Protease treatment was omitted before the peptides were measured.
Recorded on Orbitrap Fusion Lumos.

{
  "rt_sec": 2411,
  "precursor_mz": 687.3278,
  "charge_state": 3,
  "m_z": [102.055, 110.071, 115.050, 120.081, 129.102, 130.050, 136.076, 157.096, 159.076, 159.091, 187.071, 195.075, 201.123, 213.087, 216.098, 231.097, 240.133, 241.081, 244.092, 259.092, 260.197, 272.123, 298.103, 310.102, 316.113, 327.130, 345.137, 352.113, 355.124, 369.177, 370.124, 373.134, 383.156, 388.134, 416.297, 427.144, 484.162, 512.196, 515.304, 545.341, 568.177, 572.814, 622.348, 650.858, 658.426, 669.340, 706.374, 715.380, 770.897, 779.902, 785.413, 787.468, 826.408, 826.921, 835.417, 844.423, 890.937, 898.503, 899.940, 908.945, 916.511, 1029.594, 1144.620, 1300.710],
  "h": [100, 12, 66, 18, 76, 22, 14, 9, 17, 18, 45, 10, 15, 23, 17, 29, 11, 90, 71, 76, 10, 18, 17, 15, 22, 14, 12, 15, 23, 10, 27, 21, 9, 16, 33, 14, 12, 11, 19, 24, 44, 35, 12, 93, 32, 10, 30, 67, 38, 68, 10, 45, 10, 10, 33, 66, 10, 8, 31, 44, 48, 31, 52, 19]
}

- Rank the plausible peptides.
  GGEEEEEGVDLEELERKI [confident, 99%]

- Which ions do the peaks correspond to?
  y2 = 260.197 | y3 = 416.297 | y4 = 545.341 | y5 = 658.426 | y6 = 787.468 | y7 = 916.511 | y8 = 1029.594 | y8++ = 515.304 | y9 = 1144.620 | y9++ = 572.814 | y10++ = 622.348 | y11 = 1300.710 | y11++ = 650.858 | y12++ = 715.380 | y13++ = 779.902 | y14++ = 844.423 | y15++ = 908.945 | b2 = 115.050 | b3 = 244.092 | b4 = 373.134 | y7-H2O = 898.503 | y12-H2O++ = 706.374 | y13-H2O++ = 770.897 | y14-H2O++ = 835.417 | y15-H2O++ = 899.940 | b4-H2O = 355.124 | b5-H2O = 484.162 | a3 = 216.098 | int(GV-CO) = 129.102 | int(GV) = 157.096 | int(GE-CO) = 159.076 | int(GE) = 187.071 | int(EE-CO) = 231.097 | int(EE-H2O) = 241.081 | int(EE) = 259.092 | int(GVD) = 272.123 | int(GEE-H2O) = 298.103 | int(GEE) = 316.113 | int(EEE-H2O) = 370.124 | int(EEE) = 388.134 | immonium E = 102.055

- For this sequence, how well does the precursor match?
  Compared with the calculated m/z (687.3271), the error amounts to +1.1 ppm.

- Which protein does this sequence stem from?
  Lon protease homolog (LOC103517923, A0A1S4ELY5), residues 127 to 144 (not unique: other genes encoding it, 1).